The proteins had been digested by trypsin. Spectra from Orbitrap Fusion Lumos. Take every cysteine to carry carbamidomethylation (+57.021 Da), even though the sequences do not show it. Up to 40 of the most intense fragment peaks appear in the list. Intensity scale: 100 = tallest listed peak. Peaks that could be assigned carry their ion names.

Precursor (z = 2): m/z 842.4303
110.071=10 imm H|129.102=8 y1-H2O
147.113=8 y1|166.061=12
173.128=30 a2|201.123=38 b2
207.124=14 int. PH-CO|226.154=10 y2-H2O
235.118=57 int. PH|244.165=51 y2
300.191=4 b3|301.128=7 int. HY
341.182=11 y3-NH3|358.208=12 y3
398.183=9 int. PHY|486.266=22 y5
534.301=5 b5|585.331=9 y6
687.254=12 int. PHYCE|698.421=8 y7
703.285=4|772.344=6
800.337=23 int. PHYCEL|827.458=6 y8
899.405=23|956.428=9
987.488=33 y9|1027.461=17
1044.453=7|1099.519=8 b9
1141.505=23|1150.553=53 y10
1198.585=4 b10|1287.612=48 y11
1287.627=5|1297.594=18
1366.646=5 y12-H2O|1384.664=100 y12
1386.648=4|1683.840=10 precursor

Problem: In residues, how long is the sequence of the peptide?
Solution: Length: 15 residues.

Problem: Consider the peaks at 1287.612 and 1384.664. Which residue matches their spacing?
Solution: The residue mass of proline (P) is 97.053, which matches the gap of 97.052.

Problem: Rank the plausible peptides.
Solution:
1. SLVPHYCELVGANPK, 99%

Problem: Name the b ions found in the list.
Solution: b2, b3, b5, b9 and b10.